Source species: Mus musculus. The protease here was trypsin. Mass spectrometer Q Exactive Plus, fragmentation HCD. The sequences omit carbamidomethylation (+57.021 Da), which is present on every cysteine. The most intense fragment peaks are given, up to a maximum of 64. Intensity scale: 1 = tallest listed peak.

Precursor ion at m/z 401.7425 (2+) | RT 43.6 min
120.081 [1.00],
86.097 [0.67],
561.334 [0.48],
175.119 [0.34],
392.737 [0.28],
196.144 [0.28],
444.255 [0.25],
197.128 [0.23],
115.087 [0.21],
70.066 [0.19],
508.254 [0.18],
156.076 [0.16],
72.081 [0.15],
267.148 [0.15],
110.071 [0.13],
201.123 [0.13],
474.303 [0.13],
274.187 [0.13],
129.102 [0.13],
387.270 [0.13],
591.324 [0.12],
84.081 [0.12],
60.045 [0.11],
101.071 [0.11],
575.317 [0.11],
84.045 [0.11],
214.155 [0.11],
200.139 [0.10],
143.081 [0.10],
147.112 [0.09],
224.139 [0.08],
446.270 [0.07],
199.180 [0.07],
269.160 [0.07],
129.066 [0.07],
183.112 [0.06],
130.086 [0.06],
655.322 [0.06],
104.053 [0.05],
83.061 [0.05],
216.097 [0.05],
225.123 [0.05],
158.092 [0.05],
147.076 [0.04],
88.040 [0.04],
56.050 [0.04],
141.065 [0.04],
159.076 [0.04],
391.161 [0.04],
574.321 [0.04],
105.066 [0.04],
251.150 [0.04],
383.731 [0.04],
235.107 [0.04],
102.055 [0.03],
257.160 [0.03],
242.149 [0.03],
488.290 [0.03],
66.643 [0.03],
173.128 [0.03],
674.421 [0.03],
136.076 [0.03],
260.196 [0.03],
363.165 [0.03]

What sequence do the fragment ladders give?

The precursor sits at m/z 401.7425 with charge 2+, so the neutral mass is 801.470 Da.

From a start of water plus a proton (19.018), the y ions read from the C-terminal end:
y1 175.119: +156.101 = R
y2 274.187: +99.068 = V
y3 387.270: +113.083 = L/I
y4 474.303: +87.033 = S
y5 561.334: +87.031 = S
y6 674.421: +113.087 = L/I
Gap between the last y ion and the whole peptide (MH+): 128.06 = Q

Peptide: QLSSLVR | calculated mass: 801.471 Da. The steps do not tell L from I, so the letters chosen there are not shown by the ladders.

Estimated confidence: probable, 95%
Alternative assignments: QISSLVR - outside chance, 5%
Fragment ions for the first candidate:
mz,ion
175.119,y1
274.187,y2
387.270,y3
474.303,y4
561.334,y5
674.421,y6
242.149,b2
158.092,y1-NH3
257.160,y2-NH3
224.139,b2-H2O
225.123,b2-NH3
101.071,a1
214.155,a2
392.737,precursor-H2O++
60.045,S immonium
72.081,V immonium
84.045,Q-NH3 immonium
86.097,L/I immonium